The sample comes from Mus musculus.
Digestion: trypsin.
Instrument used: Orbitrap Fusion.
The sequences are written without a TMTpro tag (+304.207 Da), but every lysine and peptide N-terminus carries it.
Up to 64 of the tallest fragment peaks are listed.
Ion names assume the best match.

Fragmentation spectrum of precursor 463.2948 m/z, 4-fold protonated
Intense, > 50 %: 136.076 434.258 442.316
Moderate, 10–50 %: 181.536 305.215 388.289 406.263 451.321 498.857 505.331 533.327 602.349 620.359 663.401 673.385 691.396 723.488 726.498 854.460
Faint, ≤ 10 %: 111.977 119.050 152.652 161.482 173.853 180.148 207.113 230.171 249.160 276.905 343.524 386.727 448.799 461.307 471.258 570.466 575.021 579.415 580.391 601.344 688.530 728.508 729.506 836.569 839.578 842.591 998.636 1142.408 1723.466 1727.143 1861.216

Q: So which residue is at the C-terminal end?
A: The residue is lysine (K).

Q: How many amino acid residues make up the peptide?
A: Its length is 8 residues.

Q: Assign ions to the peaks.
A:
ion	m/z
y1+ +K	451.32
y2++ +K	442.32
y3++ +I	498.86
y4++ +Y	580.39
b1+ +E	434.26
b2+ +V	533.33
b3+ +S	620.36
b4+ +A	691.40
b5+ +Y	854.46
b3-H2O+	602.35
b4-H2O+	673.39
a1+	406.26
a2+	505.33
a4+	663.40
Imm-Y	136.08
intact tag	305.22

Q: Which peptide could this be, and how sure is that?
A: EVSAYIKK
How sure: very strong, 99%

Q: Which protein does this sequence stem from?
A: Elongation factor 1-alpha 2 (Eef1a2, P62631), residues 173 to 180.

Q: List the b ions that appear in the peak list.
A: b1, b2, b3, b4 and b5.